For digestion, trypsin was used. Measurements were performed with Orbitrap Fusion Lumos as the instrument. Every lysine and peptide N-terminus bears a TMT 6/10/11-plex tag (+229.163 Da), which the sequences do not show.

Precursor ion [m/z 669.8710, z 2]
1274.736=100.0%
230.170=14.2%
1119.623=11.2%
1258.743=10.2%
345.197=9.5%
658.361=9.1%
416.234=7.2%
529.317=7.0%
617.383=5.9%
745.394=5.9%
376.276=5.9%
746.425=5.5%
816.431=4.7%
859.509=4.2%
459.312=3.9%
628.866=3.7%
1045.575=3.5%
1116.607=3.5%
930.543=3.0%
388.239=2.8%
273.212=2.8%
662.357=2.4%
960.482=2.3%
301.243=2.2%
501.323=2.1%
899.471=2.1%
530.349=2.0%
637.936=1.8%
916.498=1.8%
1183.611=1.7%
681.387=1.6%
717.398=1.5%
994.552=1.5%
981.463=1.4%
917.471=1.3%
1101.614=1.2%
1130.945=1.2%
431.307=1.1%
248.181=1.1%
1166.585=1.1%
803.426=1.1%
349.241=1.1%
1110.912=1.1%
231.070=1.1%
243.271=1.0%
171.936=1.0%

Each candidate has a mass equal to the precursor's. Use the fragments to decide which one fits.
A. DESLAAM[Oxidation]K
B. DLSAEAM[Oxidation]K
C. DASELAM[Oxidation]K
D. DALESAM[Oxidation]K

Choose D, DALESAM[Oxidation]K. The b and y ions that match come to 5 for A, 5 for B, 6 for C and 9 for D.

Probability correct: 0.99
Peaks accounted for: 230.170 [tag ion] | 345.197 [b1+] | 376.276 [y1+] | 388.239 [a2+] | 416.234 [b2+] | 459.312 [y2-CH4SO+] | 501.323 [a3+] | 529.317 [b3+] | 530.349 [y3-CH4SO+] | 617.383 [y4-CH4SO+] | 658.361 [b4+] | 681.387 [y4+] | 717.398 [a5+] | 745.394 [b5+] | 746.425 [y5-CH4SO+] | 816.431 [b6+] | 859.509 [y6-CH4SO+] | 899.471 [b7-CH4SO+] | 930.543 [y7-CH4SO+] | 994.552 [y7+]